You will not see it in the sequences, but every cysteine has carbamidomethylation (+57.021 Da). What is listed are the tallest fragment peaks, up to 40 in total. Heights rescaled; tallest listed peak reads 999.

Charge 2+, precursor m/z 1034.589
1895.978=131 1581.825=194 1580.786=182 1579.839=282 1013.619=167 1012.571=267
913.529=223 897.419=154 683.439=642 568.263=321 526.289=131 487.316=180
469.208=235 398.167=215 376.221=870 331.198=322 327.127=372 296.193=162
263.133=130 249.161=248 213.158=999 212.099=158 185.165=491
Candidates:
1. IVYIPNDAAVVTEPVVLQK (fairly confident)
Mods: none; Theoretical neutral mass: 2067.1616 Da; Intensity explained: 65%; Cleavages seen: 6 of 18; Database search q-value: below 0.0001; Species: Streptococcus pneumoniae; Residues the ladder does not order: I1-V2, P5-V11, T12-E13, P14-V15, V16-K19
What each peak is: 487.316 (y4); 683.439 (y6 +PV); 913.529 (y8 +TE); 1579.839 (y15); 213.158 (b2 +IV); 376.221 (b3 +Y); 1581.825 (b15); 185.165 (a2); 212.099 (PN internal); 296.193 (PVV internal); 327.127 (PND internal)

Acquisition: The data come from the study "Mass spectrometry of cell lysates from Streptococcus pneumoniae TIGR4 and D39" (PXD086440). The study's record names Streptococcus pneumoniae TIGR4 and Streptococcus pneumoniae D39. Digestion: trypsin. MS used: Q Exactive HF.